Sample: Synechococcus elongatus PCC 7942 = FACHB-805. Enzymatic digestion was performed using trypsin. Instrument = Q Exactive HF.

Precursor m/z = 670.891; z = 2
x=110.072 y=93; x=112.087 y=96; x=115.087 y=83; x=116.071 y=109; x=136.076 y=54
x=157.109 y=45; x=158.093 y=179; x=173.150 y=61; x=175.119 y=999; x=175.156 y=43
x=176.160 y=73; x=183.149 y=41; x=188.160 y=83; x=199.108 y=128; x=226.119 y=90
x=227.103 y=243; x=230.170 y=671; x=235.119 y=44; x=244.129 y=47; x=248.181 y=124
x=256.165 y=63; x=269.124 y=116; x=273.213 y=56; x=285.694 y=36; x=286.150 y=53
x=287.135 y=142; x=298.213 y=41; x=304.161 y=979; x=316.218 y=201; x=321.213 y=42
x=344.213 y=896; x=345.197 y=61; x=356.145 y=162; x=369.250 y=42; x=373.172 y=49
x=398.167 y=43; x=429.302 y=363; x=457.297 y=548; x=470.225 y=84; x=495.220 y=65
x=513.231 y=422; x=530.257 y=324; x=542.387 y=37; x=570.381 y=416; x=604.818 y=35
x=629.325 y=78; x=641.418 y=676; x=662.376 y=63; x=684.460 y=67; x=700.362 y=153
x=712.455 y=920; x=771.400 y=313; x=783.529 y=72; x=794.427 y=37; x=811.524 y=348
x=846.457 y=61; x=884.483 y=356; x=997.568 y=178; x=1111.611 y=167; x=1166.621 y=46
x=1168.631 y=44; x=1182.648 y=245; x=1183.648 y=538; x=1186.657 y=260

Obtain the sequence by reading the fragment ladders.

Precursor m/z 670.891 at 2+ works out to 1339.767 Da neutral mass.

y ions read from the C-terminal end; the starting point is water plus a proton (19.018):
y1 175.119: +156.101 = R
y2 304.161: +129.042 = E
y4 530.257: +226.096 = possibly E + P (order not shown)
y5 629.325: +99.068 = V
y6 700.362: +71.037 = A
y7 771.400: +71.038 = A
y8 884.483: +113.083 = L/I
y9 997.568: +113.085 = L/I
Difference between MH+ and the last y ion: 343.21 = N with the terminal +229.16

b series from the N-terminal end, starting value H+ (1.007):
b1 344.213: +343.206 = N with the terminal +229.16
b2 457.297: +113.084 = L/I
b3 570.381: +113.084 = L/I
b4 641.418: +71.037 = A
b5 712.455: +71.037 = A
b6 811.524: +99.069 = V

Reading, N- to C-terminus: [TMT6plex]-NLLAAV[226.096]ER (unresolved stretches are given as masses). I and L are not distinguished.

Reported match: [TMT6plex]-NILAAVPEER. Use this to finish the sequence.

PE weighs 226.095, for the gap of 226.096.
The whole peptide comes to 1339.766 Da, against 1339.767 measured.

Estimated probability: 0.99
Marked peaks: y1 at 175.12; y2 at 304.16; y4 at 530.26; y5 at 629.33; y6 at 700.36; y7 at 771.40; y8 at 884.48; y9 at 997.57; b1 at 344.21; b2 at 457.30; b3 at 570.38; b4 at 641.42; b5 at 712.46; b6 at 811.52; y1-H2O at 157.11; y1-NH3 at 158.09; y2-H2O at 286.15; y2-NH3 at 287.14; y4-NH3 at 513.23; a1 at 316.22; a2 at 429.30; a3 at 542.39; a5 at 684.46; a6 at 783.53; parent-NH3²⁺ at 662.38; int PE-CO at 199.11; int PE at 227.10; int LAA at 256.17; int ILA at 298.21; int PEE at 356.15; int ILAA at 369.25; immonium R-NH3 at 112.09; whole tag at 230.17